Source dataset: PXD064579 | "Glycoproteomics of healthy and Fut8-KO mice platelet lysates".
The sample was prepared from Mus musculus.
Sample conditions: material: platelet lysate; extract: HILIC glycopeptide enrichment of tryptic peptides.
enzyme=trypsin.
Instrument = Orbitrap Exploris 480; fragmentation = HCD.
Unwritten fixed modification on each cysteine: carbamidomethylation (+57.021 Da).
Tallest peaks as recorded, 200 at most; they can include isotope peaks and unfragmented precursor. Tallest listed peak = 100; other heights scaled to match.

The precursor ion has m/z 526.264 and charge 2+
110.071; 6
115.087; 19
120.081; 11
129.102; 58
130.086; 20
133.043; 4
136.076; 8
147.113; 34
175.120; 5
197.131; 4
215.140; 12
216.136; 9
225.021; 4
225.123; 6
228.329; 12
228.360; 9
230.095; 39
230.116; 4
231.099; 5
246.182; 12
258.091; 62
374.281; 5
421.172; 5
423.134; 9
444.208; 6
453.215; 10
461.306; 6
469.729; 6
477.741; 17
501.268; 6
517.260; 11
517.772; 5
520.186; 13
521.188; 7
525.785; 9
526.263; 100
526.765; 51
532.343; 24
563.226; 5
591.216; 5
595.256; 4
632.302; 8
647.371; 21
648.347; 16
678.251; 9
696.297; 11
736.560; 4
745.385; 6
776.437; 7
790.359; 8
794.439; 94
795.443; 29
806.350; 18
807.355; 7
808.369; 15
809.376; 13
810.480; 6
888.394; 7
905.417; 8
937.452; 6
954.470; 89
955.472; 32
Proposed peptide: PCFDASKVK (99%)
Molecular formula: C46H74N12O14S; Theoretical neutral mass: 1050.5168 Da; Explained intensity: 80%; Bonds covered: 8 of 8; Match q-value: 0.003; Source protein: Filamin-A (Flna, Q8BTM8); Taxon: Mus musculus; Observed mass: 1050.513 Da; Cleavage: one end was not made by the enzyme; Residues whose order the peaks leave open: none
Peaks accounted for: 120.081 is F immonium, 129.102 is y1-H2O, 130.086 is y1-NH3, 133.043 is C(cam) immonium, 147.113 is y1, 230.095 is a2, 231.099 is a2 isotope, 246.182 is y2, 258.091 is b2, 374.281 is y3, 421.172 is internal-FDAS, 423.134 is internal-CFD, 444.208 is b8-H2O++, 453.215 is b8++, 461.306 is y4, 477.741 is y8++, 517.260 is prec-H2O++, 520.186 is b4, 521.188 is b4 isotope, 526.263 is prec++, 526.765 is prec++ isotope, 532.343 is y5, 563.226 is a5, 591.216 is b5, 647.371 is y6, 678.251 is b6, 776.437 is y7-H2O, 794.439 is y7, 795.443 is y7 isotope, 806.350 is b7, 807.355 is b7 isotope, 888.394 is b8-NH3, 905.417 is b8, 937.452 is y8-NH3, 954.470 is y8, 955.472 is y8 isotope